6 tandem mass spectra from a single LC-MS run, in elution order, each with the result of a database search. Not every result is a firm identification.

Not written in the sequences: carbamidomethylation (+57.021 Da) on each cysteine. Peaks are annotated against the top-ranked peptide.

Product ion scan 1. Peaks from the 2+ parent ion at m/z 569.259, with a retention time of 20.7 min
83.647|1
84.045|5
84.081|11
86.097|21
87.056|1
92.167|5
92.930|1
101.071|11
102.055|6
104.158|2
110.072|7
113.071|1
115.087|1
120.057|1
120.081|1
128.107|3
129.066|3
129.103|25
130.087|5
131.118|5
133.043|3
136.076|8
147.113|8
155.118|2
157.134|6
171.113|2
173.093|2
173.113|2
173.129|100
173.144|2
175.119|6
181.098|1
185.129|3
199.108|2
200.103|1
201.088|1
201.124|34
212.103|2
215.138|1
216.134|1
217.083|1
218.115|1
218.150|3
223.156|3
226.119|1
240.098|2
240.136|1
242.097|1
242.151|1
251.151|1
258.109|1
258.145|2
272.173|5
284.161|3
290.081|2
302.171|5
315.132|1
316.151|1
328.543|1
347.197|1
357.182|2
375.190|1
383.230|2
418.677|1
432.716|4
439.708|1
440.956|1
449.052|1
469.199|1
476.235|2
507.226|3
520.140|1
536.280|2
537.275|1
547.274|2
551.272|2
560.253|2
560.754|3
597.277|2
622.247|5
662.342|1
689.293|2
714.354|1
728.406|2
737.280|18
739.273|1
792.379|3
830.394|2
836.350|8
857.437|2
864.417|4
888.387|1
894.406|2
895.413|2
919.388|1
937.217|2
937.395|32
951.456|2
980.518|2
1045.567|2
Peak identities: 173.129 [a2], 201.124 [b2], 937.395 [y8], 129.103 [y1-H2O], 737.280 [y6], 84.081 [imm K-NH3], 836.350 [y7], 147.113 [y1], 102.055 [imm E], 302.171 [b3], 84.045 [imm E-H2O], 130.087 [y1-NH3], 622.247 [y5], 284.161 [b3-H2O], 507.226 [y4], 133.043 [imm C(cam)], 560.754 [parent-NH3++], 218.150 [y2], 560.253 [parent-H2O++], 290.081 [CE internal], 383.230 [b4-H2O], 173.093 [EA-CO internal], 201.088 [EA internal], 418.677 [y7++], 469.199 [y8++], 316.151 [TVN[Deamidated] internal], 919.388 [y8-H2O], 347.197 [y3]
Possible peptides: {"TVTVN[Deamidated]DCEAK": "almost certain"}
PTMs: deamidation on N5
Chemical formula: C45H76N12O20S
Theoretical neutral mass: 1136.5020 Da
Measured neutral mass: 1136.503 Da
Order not shown by the fragments: T1-V2

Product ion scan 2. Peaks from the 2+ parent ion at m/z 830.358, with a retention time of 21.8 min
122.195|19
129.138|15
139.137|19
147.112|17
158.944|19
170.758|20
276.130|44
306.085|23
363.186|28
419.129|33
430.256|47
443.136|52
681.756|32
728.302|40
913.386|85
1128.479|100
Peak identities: 1128.479 [y10], 913.386 [y8], 728.302 [y6], 419.129 [b5], 363.186 [y3], 147.112 [y1]
Possible peptides: {"SGGGCISQGQSYDTDK": "highly likely"}
PTMs: only the fixed ones
Chemical formula: C65H102N20O29S
Theoretical neutral mass: 1658.6842 Da
Measured neutral mass: 1658.701 Da
Order not shown by the fragments: S1-C5, S7-Q8, G9-Q10, S11-D13, T14-D15

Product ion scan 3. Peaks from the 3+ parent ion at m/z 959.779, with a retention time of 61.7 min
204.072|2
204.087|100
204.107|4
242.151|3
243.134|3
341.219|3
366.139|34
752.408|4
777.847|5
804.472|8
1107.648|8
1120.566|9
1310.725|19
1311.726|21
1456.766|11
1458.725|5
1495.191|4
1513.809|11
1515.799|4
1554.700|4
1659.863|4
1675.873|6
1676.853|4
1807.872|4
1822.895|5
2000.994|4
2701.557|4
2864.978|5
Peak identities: no assignments
Possible peptides: no reliable match
Measured neutral mass: 2876.315 Da

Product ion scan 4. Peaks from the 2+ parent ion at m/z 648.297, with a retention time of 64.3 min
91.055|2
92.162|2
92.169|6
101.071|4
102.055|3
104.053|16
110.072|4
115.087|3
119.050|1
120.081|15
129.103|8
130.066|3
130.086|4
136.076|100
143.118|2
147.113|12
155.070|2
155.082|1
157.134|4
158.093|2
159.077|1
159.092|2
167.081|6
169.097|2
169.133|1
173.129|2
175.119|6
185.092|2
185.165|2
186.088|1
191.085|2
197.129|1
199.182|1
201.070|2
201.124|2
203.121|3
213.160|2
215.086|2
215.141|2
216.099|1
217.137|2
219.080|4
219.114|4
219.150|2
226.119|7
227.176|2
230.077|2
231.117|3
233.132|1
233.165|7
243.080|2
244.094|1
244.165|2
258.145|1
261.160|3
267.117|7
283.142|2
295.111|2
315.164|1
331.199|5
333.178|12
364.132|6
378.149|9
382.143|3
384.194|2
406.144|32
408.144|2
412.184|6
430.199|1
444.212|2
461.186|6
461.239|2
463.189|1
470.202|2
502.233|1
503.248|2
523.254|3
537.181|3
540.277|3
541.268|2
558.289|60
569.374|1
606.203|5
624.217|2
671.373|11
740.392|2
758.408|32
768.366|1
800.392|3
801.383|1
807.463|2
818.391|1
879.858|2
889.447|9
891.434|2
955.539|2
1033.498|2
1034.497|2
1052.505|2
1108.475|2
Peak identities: no assignments
Possible peptides: not identified
Measured neutral mass: 1294.579 Da

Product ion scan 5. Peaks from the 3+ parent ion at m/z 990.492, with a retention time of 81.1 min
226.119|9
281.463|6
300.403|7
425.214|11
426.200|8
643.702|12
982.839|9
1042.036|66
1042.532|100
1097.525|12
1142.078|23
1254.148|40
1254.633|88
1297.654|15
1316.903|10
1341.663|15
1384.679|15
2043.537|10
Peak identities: 1042.532 [y18++ 13C], 1254.633 [y22++], 1042.036 [y18++], 1142.078 [y20++], 1341.663 [y24++], 1097.525 [y19-H2O++], 226.119 [PQ internal], 426.200 [PQAQ[Deamidated] internal]
Possible peptides: {"SLSSSPQAQ[Deamidated]PPRPAELSDEEVAELFQR": "less likely", "SLSSSPQAQPPRPAELSDEEVAELFQ[Deamidated]R": "less likely", "SLSSSPQAQPPRPAELSDEEVAELFQR selected as M+1": "less likely"}
Measured neutral mass: 2968.454 Da

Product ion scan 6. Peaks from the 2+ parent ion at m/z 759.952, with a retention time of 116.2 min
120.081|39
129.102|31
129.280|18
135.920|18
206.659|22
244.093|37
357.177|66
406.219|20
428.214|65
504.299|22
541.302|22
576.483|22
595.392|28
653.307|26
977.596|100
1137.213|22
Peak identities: 977.596 [y8], 357.177 [b3], 428.214 [b4], 244.093 [b2], 595.392 [y5], 541.302 [b5]
Possible peptides: {"DQLALPWVPPLLR selected as M+1": "highly likely"}
PTMs: none
Chemical formula: C73H116N18O17
Theoretical neutral mass: 1516.8766 Da
Measured neutral mass: 1517.889 Da (M+1 peak)
Order not shown by the fragments: D1-Q2, P6-V8, P9-R13

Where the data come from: The analysed material came from Mus musculus. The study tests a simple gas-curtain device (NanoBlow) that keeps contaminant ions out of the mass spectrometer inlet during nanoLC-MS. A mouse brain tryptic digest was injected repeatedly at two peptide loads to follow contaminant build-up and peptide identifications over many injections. Experimental condition: material: brain tryptic digest; dose: 100 ng peptide injected. Digestion: trypsin. Acquired on Q Exactive with HCD.